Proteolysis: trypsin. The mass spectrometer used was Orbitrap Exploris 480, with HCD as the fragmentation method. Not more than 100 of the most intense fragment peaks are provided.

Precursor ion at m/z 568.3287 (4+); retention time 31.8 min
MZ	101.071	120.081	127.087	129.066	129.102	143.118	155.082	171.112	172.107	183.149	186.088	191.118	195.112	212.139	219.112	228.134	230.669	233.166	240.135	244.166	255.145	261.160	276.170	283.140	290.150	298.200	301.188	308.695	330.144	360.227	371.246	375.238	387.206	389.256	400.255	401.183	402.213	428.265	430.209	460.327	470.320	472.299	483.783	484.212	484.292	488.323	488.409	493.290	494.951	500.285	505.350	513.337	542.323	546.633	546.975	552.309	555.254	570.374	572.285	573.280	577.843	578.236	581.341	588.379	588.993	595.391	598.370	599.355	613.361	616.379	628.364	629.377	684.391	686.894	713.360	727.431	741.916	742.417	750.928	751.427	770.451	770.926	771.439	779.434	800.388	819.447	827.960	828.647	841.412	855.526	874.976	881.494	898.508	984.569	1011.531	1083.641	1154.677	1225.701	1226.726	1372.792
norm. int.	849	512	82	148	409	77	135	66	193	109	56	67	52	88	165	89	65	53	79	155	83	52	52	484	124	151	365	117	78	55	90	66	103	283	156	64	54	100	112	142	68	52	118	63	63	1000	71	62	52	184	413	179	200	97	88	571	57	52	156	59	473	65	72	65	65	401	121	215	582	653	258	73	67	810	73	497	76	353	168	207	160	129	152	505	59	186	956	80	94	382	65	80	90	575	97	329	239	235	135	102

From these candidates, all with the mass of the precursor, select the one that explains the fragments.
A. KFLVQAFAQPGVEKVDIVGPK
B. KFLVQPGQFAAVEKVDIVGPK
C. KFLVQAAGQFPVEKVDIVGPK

Candidate B: KFLVQPGQFAAVEKVDIVGPK.

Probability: 0.99
Matched peaks: 101.071 [imm(Q)] | 120.081 [imm(F)] | 127.087 [int(PG-CO)] | 129.102 [y1-H2O+] | 143.118 [int(AV-CO)] | 155.082 [int(PG)] | 171.112 [int(AV)] | 186.088 [int(GQ)] | 191.118 [int(FA-CO)] | 219.112 [int(FA)] | 228.134 [int(VQ)] | 233.166 [int(FL-CO)] | 244.166 [y2+] | 261.160 [int(FL)] | 276.170 [b2+] | 283.140 [int(QPG)] | 290.150 [int(FAA)] | 301.188 [y3+] | 308.695 [b5++] | 360.227 [int(FLV)] | 371.246 [b3-H2O+] | 389.256 [b3+] | 400.255 [y4+] | 428.265 [y8++] | 430.209 [int(PGQF)] | 460.327 [a4+] | 470.320 [b4-H2O+] | 483.783 [y9-H2O++] | 488.323 [b4+] | 513.337 [y5+] | 542.323 [y10++] | 552.309 [y16+++] | 572.285 [int(PGQFAA)] | 577.843 [y11++] | 598.370 [b5-H2O+] | 599.355 [b5-NH3+] | 613.361 [y12++] | 616.379 [b5+] | 628.364 [y6+] | 686.894 [y13++] | 727.431 [y7+] | 741.916 [y14-H2O++] | 742.417 [y14-NH3++] | 750.928 [y14++] | 751.427 [y14++ iso1] | 770.451 [b7+] | 770.926 [y15-NH3++] | 779.434 [y15++] | 819.447 [y16-NH3++] | 827.960 [y16++] | 855.526 [y8+] | 881.494 [b8-NH3+] | 898.508 [b8+] | 984.569 [y9+] | 1083.641 [y10+] | 1154.677 [y11+] | 1225.701 [y12+] | 1372.792 [y13+]